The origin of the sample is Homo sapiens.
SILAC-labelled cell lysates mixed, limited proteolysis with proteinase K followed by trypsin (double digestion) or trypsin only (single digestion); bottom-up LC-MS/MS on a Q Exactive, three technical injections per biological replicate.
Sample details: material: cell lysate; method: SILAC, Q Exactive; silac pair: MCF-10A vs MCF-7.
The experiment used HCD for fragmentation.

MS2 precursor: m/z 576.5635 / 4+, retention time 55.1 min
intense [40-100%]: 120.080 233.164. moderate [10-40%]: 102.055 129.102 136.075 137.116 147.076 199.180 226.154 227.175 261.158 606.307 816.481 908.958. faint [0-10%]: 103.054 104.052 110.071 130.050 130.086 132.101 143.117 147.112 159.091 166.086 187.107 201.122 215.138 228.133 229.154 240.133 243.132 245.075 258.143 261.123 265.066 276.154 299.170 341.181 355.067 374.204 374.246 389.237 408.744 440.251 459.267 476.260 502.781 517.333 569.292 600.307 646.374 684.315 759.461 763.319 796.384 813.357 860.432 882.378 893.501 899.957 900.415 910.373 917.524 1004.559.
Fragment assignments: y1 +K at 147.112, y2 +E at 276.154, y3 +I at 389.237, y4 +K at 517.333, y5 +E at 646.374, y6 +L at 759.461, y7 +G at 816.481, y7^2+ at 408.744, y8 +T at 917.524, y8^2+ at 459.267, y9 +S at 1004.559, y9^2+ at 502.781, y14^2+ at 796.384, y15^2+ +K at 860.432, y16^2+ +P at 908.958, y16^3+ at 606.307, b2 +FI at 261.158, b3 +L at 374.246, y1-H2O at 129.102, y1-NH3 at 130.086, y2-H2O at 258.143, y16-H2O^2+ at 899.957, a2 at 233.164, int IL-CO at 199.180, int LE-CO at 215.138, int PK at 226.154, int IL at 227.175, int LE at 243.132, int ED at 245.075, int PKD at 341.181, int PKDV at 440.251, int PKDVE at 569.292, int PKDVED at 684.315, Imm-E at 102.055, Imm-F at 120.080
First choice: FILLPKDVEDESTGLEKIEK (secure)
Mods: none
Elemental formula: C104H171N23O35
Precursor error: -2.6 ppm
Cleavages seen: 14 of 19
Protein: Serpin B5 (SERPINB5, P36952)
Organism: Homo sapiens
Order not fixed by the main ion series: F1-I2, D7-E11